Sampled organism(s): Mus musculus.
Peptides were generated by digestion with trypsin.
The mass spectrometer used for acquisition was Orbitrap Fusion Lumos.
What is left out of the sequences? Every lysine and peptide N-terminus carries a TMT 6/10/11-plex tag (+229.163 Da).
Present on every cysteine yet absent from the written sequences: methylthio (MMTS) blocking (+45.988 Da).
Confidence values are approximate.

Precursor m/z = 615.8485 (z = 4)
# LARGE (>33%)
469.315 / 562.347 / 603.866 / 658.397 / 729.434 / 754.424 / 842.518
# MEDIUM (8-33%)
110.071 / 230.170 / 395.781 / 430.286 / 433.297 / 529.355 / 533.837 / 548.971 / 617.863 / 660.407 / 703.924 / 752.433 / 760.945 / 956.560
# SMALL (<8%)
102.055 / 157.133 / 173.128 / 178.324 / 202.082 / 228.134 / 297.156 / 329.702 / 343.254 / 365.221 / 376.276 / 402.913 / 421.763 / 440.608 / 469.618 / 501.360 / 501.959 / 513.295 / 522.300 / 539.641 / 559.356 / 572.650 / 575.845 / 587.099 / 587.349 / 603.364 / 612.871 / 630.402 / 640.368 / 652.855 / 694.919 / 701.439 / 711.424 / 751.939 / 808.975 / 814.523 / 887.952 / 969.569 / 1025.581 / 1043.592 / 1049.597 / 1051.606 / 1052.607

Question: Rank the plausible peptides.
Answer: LSVEALNSLT(+79.97)GEFKGK
Conf.: 0.99

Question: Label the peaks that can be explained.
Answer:
376.276 → y1
433.297 → y2
395.781 → y3(2+)
469.315 → y4(2+)
533.837 → y5(2+)
562.347 → y6(2+)
652.855 → y7(2+)
343.254 → b1
430.286 → b2
529.355 → b3
658.397 → b4
729.434 → b5
842.518 → b6
956.560 → b7
1043.592 → b8
603.866 → y7-H3PO4(2+)
660.407 → y8-H3PO4(2+)
703.924 → y9-H3PO4(2+)
760.945 → y10-H3PO4(2+)
711.424 → b5-H2O
1025.581 → b8-H2O
501.360 → a3
630.402 → a4
701.439 → a5
814.523 → a6
202.082 → int(NS)
228.134 → int(LN)
102.055 → immonium E
230.170 → intact tag

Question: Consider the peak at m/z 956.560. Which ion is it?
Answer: The peak at m/z 956.560 is assigned to b7, which represents the first 7 residues (LSVEALN), charge 1+.

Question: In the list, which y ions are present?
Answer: y1, y2, y3, y4, y5, y6 and y7.

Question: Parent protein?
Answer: Creatine kinase M-type (Ckm, P07310), residues 157 to 172.